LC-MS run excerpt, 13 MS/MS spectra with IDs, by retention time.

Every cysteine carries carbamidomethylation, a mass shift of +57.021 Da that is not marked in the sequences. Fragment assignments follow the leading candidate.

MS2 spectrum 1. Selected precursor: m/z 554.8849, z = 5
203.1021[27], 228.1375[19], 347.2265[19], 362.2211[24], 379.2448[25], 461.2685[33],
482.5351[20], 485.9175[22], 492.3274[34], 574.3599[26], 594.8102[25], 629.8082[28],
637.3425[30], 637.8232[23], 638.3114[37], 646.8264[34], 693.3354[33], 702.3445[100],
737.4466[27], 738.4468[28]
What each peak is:
347.2265 y3
461.2685 y4
574.3599 y5
594.8102 b9^2
629.8082 b10-17^2
638.3114 b10^2
693.3354 b11-18^2
702.3445 b11^2
First choice: KTWQHLHQESQPPLNENELNSIK
Reliability: 90%
Mods: none
Theoretical neutral mass: 2769.3834 Da
Bonds covered: 6 of 22
From protein: Pantothenate kinase (coaA, Q8DU31)
Protein positions: 14-36
Measured neutral mass: 2769.388 Da
Residues the ladder does not order: K1-E9, P12-E18, S21-K23

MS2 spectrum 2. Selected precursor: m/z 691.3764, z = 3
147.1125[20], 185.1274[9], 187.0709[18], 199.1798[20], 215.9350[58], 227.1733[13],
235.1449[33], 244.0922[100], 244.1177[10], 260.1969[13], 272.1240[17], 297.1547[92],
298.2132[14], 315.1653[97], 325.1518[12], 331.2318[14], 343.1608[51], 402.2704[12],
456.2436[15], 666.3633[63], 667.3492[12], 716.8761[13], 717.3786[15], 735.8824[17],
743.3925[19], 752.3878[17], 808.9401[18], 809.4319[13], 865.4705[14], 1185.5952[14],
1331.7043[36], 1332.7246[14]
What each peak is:
147.1125 y1
185.1274 IA internal
187.0709 b2
199.1798 II-28 internal
227.1733 II internal
244.0922 b3
260.1969 y2
272.1240 DGV internal
298.2132 IIA internal
315.1653 a4
325.1518 b4-18
331.2318 y3
343.1608 b4
402.2704 y4
456.2436 b5
716.8761 y13^2
717.3786 y13^2 isotope
743.3925 y14-18^2
808.9401 y15^2
1331.7043 y12
First choice: ADGVIIATPEHNHTITAALK
Reliability: 99%
Mods: none
Theoretical neutral mass: 2071.1062 Da
Bonds covered: 10 of 19
From protein: NAD(P)H-dependent oxidoreductase (IGS65_002795, A0AAX1K3Y3)
Protein positions: 66-85
Measured neutral mass: 2071.107 Da
Residues the ladder does not order: A1-D2, I6-A7, P9-T16

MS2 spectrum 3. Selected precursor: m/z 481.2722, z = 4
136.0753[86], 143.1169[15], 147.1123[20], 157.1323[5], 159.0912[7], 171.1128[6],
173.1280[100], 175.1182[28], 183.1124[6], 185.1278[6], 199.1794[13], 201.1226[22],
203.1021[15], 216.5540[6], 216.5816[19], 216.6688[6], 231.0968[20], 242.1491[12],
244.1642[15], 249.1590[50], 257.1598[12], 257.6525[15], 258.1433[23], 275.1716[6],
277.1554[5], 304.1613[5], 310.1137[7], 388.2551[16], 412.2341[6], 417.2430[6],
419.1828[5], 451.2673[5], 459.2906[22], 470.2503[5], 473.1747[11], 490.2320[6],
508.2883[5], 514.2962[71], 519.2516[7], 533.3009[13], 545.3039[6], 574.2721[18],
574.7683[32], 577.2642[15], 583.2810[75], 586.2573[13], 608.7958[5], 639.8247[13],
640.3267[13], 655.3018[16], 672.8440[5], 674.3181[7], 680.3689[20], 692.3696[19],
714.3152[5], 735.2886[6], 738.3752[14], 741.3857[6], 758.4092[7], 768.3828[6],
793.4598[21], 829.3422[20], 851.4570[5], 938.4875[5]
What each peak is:
147.1123 y1
173.1280 a2
183.1124 b2-18
201.1226 b2
257.1598 y2-18
258.1433 y2-17
275.1716 y2
388.2551 y3
459.2906 y4
508.2883 IKEH internal
741.3857 y7-17
758.4092 y7
938.4875 b8
First choice: SLTEIKEHLINGQALQK
Reliability: 90%
Mods: none
Theoretical neutral mass: 1921.0633 Da
Bonds covered: 7 of 16
From protein: Pyrimidine-nucleoside phosphorylase (pdp, Q8DU33)
Protein positions: 288-304
Measured neutral mass: 1921.060 Da
Residues the ladder does not order: S1-L2, T3-H8, N11-Q13

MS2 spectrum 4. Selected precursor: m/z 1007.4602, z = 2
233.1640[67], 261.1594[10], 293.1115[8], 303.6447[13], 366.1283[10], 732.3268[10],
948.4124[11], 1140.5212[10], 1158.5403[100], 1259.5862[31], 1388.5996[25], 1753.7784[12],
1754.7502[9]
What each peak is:
233.1640 a2
261.1594 b2
293.1115 YE internal
366.1283 SDY internal
732.3268 y6
948.4124 y8
1140.5212 y10-18
1158.5403 y10
1259.5862 y11
1753.7784 y15
First choice: FISDYETPISEHMTSEK
Reliability: 90%
Mods: none
Theoretical neutral mass: 2012.9037 Da
Bonds covered: 5 of 16
From protein: Inosine-5'-monophosphate dehydrogenase (guaB, A0AAX1K1D5)
Protein positions: 147-163
Measured neutral mass: 2012.906 Da
Residues the ladder does not order: F1-I2, S3-E6, P8-I9, S10-E11, H12-K17

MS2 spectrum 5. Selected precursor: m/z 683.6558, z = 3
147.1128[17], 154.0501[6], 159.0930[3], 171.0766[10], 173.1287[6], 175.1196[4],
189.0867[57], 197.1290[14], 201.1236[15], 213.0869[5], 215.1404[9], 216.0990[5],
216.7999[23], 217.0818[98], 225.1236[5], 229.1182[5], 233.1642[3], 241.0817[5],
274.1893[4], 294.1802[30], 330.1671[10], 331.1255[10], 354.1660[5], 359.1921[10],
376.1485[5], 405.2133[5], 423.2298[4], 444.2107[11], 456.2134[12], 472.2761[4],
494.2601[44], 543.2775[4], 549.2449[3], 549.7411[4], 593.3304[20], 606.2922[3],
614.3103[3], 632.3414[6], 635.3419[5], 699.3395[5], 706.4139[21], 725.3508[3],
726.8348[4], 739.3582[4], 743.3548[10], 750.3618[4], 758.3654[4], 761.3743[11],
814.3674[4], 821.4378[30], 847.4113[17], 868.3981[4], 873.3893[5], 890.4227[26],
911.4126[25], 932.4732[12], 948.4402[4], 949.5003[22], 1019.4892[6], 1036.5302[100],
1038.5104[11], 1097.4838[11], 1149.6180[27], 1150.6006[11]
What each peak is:
147.1128 y1
359.1921 y3-64
456.2134 y7^2
472.2761 y4-64
632.3414 b6
635.3419 y5-64
699.3395 y5
814.3674 y6
890.4227 b8
911.4126 y7
1019.4892 b9-18
First choice: KGVAEFEEFTPDYLM[+15.9949]EK
Reliability: 90%
Mods: oxidation on M15
Theoretical neutral mass: 2047.9449 Da
Bonds covered: 6 of 16
From protein: DNA polymerase I (polA, A0AAX1K1A8)
Protein positions: 159-175
Measured neutral mass: 2047.946 Da
Residues the ladder does not order: K1-F6, F9-T10, Y13-E16

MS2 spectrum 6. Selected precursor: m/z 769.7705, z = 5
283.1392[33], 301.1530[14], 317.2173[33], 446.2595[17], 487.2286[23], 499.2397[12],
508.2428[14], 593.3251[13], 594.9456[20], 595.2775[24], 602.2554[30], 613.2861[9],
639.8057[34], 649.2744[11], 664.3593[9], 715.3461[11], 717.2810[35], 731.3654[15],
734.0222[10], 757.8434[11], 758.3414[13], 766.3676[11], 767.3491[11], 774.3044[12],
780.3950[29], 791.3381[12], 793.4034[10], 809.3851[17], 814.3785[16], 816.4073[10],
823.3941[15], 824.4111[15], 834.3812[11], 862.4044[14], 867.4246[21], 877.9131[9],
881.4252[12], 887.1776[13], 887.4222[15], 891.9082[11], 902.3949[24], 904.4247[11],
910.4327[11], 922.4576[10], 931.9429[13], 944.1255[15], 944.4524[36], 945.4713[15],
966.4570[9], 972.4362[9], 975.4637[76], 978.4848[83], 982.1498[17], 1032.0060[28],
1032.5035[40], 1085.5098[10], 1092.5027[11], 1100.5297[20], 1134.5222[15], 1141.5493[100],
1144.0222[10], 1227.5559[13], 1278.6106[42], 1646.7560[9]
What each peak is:
283.1392 b3-18
301.1530 b3
317.2173 y3
446.2595 y4
487.2286 b4
499.2397 b9-18^2
508.2428 b9^2
593.3251 y5
594.9456 b16^3
595.2775 b16^3 isotope
602.2554 b5
639.8057 y11^2
664.3593 y6
717.2810 b6
734.0222 y20^3
757.8434 b14-18^2
758.3414 b14-17^2
766.3676 precursor-17^5
774.3044 b7
780.3950 y14^2
793.4034 y7
814.3785 b15-18^2
823.3941 b15^2
867.4246 y16^2
891.9082 b16^2
902.3949 b8
904.4247 y8-17
910.4327 y25^3
931.9429 y17^2
944.1255 y26^3
944.4524 y26^3 isotope
966.4570 y18-18^2
975.4637 y18^2
978.4848 y9
1032.0060 y19^2
1032.5035 y19^2 isotope
1100.5297 y20^2
1134.5222 b21-18^2
1141.5493 y10
1227.5559 b23^2
1278.6106 y11
First choice: DGKWDDGKLTEDATLHISESSPALHYGQEAFEGLK
Reliability: 99%
Mods: none
Theoretical neutral mass: 3843.8228 Da
Bonds covered: 23 of 34
From protein: Branched-chain-amino-acid aminotransferase (IGS65_002285, A0AAX1K3V3)
Protein positions: 27-61
Measured neutral mass: 3843.816 Da
Residues the ladder does not order: D1-K3, E11-L15, P22-A23, G27-Q28, G33-K35

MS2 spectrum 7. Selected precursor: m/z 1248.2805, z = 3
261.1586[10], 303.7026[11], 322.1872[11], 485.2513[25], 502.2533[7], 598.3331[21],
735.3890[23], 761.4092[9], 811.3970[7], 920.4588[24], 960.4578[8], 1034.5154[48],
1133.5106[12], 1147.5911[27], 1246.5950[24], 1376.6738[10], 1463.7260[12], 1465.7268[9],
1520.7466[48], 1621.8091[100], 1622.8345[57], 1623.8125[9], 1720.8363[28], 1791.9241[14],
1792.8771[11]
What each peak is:
261.1586 b2
322.1872 y2
485.2513 y3
598.3331 y4
735.3890 y5
811.3970 y14^2
920.4588 y7
1034.5154 y8
1133.5106 b9
1147.5911 y9
1246.5950 b10
1376.6738 y11
1463.7260 y12
1520.7466 y13
1621.8091 y14
1720.8363 y15
1791.9241 y16
First choice: FIENEEGKWLYLGEDGAAVTGSQTINGQHLYFR
Reliability: 90%
Mods: none
Theoretical neutral mass: 3741.8063 Da
Bonds covered: 16 of 32
From protein: Glucosyltransferase-I (gtfB, P08987)
Protein positions: 1217-1249
Measured neutral mass: 3741.820 Da
Residues the ladder does not order: F1-I2, E3-W9, Y11-A17, Q23-T24, G27-Q28, F32-R33

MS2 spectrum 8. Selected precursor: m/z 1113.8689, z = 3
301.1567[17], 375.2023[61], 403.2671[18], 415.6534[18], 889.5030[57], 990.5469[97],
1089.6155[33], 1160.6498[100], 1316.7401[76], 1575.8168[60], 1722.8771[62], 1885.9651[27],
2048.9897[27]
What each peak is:
375.2023 b3
403.2671 y4
889.5030 y9
990.5469 y10
1089.6155 y11
1160.6498 y12
1316.7401 y14
1575.8168 y17
1722.8771 y18
1885.9651 y19
2048.9897 y20
First choice: NIFATDSQNNWYYFGSDGVAVTGSQTIAGKK
Reliability: 90%
Mods: none
Theoretical neutral mass: 3338.5844 Da
Bonds covered: 11 of 30
From protein: Glucosyltransferase-S (gtfD, P49331)
Protein positions: 1311-1341
Measured neutral mass: 3338.585 Da
Residues the ladder does not order: N1-F3, A4-W11, G15-D17, G18-V19, G23-I27, A28-K31

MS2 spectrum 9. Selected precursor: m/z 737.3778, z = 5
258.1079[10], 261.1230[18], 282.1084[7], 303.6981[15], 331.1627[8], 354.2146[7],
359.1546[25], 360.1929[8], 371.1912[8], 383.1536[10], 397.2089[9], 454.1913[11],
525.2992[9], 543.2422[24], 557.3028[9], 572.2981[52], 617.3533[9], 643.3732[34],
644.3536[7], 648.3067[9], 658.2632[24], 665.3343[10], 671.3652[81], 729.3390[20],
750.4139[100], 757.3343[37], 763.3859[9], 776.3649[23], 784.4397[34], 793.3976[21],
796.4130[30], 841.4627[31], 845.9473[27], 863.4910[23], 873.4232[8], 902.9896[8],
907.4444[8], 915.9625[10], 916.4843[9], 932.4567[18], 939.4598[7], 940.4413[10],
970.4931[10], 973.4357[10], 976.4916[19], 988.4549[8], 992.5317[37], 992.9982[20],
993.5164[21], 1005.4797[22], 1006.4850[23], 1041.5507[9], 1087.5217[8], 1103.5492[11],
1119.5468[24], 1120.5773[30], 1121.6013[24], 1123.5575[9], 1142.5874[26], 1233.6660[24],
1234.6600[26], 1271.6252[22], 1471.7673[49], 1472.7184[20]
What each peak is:
258.1079 AAD internal
282.1084 b3-18
359.1546 TAAD internal
371.1912 IQE internal
383.1536 b4-18
397.2089 y3
454.1913 b5-18
525.2992 y4
543.2422 b6
617.3533 y10^2
648.3067 PHDQLG internal
658.2632 b7
729.3390 a8
750.4139 y6
757.3343 b8
796.4130 y14^2
845.9473 y15^2
863.4910 y7
940.4413 b18^2
973.4357 b10-18
988.4549 b19-17^2
992.5317 y8
1103.5492 y9-17
1120.5773 y9
1233.6660 y10
1234.6600 y10 isotope
First choice: DPSTAADVFSLPHDQLGQLVDSGVIQEIPQKYSK
Reliability: 90%
Mods: none
Theoretical neutral mass: 3681.8526 Da
Bonds covered: 13 of 33
From protein: Maltose/maltodextrin ABC transporter, sugar-binding protein MalX (malX, Q8DT28)
Protein positions: 83-116
Measured neutral mass: 3681.853 Da
Residues the ladder does not order: D1-A6, F9-Q18, D21-V24, P29-Q30, Y32-K34
Probable co-eluting peptide: RLGMNVLGYDPYVSIETAWNISSHVK (4+, m/z 738.13): y5 557.3028, b6 671.3652, b7 784.4397, b8 841.4627, b10 1119.5468, y10 1142.5874, y11 1271.6252

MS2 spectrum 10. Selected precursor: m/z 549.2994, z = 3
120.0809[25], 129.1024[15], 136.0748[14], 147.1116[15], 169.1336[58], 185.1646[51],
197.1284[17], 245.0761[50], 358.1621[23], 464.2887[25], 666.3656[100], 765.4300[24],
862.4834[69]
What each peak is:
120.0809 immonium F
129.1024 y1-18
147.1116 y1
169.1336 VP-28 internal
185.1646 a2
197.1284 VP internal
245.0761 DE internal
358.1621 DEL internal
464.2887 y4
666.3656 y6
765.4300 y7
862.4834 y8
First choice: IVDELDVPVMAFGLK
Reliability: 90%
Mods: none
Theoretical neutral mass: 1644.8797 Da
Bonds covered: 5 of 14
From protein: Thymidine kinase (tdk, Q8DU63)
Protein positions: 104-118
Measured neutral mass: 1644.876 Da
Residues the ladder does not order: I1-V7, M10-A11, F12-L14

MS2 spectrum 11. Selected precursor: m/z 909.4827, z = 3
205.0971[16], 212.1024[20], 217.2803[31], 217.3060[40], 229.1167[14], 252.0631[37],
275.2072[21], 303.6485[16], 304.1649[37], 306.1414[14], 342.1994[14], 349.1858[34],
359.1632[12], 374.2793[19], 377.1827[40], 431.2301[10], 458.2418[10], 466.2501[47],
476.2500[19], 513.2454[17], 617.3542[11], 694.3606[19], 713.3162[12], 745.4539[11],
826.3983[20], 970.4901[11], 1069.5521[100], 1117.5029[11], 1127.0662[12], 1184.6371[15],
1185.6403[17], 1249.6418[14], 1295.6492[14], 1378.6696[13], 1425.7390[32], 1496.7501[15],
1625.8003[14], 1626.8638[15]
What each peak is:
212.1024 b3-18
275.2072 y2
304.1649 GFV internal
349.1858 a4
374.2793 y3
377.1827 b4
458.2418 b5-18
476.2500 b5
513.2454 PTWQ internal
617.3542 y5
745.4539 y6
970.4901 y15^2
1069.5521 y17^2
1184.6371 y9
1185.6403 y9 isotope
1295.6492 y10-17
First choice: ATGFVIPTWQEALQEFYKQDVKK
Reliability: 90%
Mods: none
Theoretical neutral mass: 2725.4116 Da
Bonds covered: 9 of 22
Measured neutral mass: 2725.426 Da
Residues the ladder does not order: A1-F4, P7-T8, W9-Q14, E15-Y17, Q19-D20

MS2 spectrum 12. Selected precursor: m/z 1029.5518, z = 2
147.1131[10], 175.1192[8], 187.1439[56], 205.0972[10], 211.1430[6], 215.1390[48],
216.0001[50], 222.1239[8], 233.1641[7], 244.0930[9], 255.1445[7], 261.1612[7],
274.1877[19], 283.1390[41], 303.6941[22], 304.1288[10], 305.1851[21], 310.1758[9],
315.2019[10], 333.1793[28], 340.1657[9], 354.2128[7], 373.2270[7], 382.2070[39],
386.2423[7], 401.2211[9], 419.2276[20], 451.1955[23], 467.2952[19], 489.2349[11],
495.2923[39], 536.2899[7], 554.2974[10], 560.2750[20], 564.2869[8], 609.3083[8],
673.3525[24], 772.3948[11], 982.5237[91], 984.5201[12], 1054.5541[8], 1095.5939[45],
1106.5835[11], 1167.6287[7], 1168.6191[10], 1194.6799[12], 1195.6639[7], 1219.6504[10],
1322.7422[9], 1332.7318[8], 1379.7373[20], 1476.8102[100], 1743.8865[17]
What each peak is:
147.1131 y1
187.1439 a2
205.0972 FG internal
211.1430 LP internal
215.1390 b2
233.1641 IF-28 internal
261.1612 IF internal
283.1390 PGGA internal
310.1758 y2
382.2070 PGGAV internal
401.2211 b4-18
419.2276 b4
489.2349 PLYD internal
495.2923 PGGAVL internal
560.2750 PLYDA internal
564.2869 b5-18
673.3525 PLYDAI internal
772.3948 y6
982.5237 y8
1095.5939 y9
1194.6799 y10
1322.7422 y12
1379.7373 y13
1476.8102 y14
First choice: TIFGYPGGAVLPLYDAIYK
Reliability: 99%
Mods: none
Theoretical neutral mass: 2057.0874 Da
Bonds covered: 11 of 18
From protein: Acetolactate synthase (IGS65_006660, A0AAX1K113)
Protein positions: 27-45
Measured neutral mass: 2057.089 Da
Residues the ladder does not order: T1-I2, F3-G4, G8-A9, P12-L13, Y14-I17

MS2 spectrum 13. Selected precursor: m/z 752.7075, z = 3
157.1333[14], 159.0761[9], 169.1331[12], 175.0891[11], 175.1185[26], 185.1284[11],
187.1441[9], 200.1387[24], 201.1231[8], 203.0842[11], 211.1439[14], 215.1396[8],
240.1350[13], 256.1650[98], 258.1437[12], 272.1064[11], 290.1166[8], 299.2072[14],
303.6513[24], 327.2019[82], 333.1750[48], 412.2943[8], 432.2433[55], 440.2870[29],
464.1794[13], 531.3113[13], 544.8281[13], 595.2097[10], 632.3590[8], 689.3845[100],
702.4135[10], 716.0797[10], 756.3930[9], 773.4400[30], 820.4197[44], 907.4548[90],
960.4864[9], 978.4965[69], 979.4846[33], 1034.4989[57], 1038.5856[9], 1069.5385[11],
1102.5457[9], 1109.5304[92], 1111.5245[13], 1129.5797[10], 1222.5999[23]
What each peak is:
157.1333 AL-28 internal
159.0761 AS internal
175.0891 MA-28 internal
185.1284 AL internal
201.1231 TV internal
203.0842 MA internal
256.1650 b3
258.1437 y2-18
272.1064 MAS-18 internal
290.1166 MAS internal
299.2072 a4
327.2019 b4
333.1750 y3
432.2433 y4
440.2870 b5
464.1794 DSNF internal
531.3113 y5
632.3590 y6
689.3845 y7
820.4197 y8
907.4548 y9
960.4864 y10-18
978.4965 y10
1034.4989 b10
1109.5304 y11
1129.5797 b11-18
1222.5999 y12
First choice: AALAIMDSNFIMASMGTVVGEK
Reliability: 99%
Mods: none
Theoretical neutral mass: 2255.1000 Da
Bonds covered: 13 of 21
From protein: Acetyl-coenzyme A carboxylase carboxyl transferase subunit beta (accD, A0AAX1K383)
Protein positions: 127-148
Measured neutral mass: 2255.101 Da
Residues the ladder does not order: A1-L3, M6-F10, G20-K22

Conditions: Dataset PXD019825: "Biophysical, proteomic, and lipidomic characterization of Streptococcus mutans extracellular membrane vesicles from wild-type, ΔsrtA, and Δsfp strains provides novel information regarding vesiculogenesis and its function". Material from Streptococcus mutans serotype C was analysed. The sample: material: cytoplasmic membrane; medium: Terleckyj defined medium; genotype: srtA deletion. The proteins underwent trypsin digestion. Analysis was carried out on Q Exactive HF.